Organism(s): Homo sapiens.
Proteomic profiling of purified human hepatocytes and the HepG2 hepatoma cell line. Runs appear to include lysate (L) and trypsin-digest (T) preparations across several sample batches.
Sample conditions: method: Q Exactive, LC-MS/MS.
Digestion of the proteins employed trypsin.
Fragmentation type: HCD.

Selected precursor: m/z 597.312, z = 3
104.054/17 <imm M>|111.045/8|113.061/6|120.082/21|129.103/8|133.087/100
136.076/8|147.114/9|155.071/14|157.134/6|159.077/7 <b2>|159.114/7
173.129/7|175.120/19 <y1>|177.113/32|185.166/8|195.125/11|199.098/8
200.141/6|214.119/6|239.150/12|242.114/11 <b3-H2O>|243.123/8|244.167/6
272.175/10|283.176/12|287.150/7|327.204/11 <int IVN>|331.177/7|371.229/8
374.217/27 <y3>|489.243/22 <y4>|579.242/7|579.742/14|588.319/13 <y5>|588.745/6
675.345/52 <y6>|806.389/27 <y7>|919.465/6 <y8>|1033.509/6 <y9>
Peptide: ASTVGEIVNLMSVDAQR, 0.99
Modified residues: none
Calculated mass: 1788.9040 Da
Bond coverage: 9 of 16
Protein match: ATP-binding cassette sub-family C member 3 (ABCC3, O15438)
Protein's organism: Homo sapiens
Measured neutral mass: 1788.914 Da
Residues whose order the peaks leave open: A1-S2, T3-V8, A15-Q16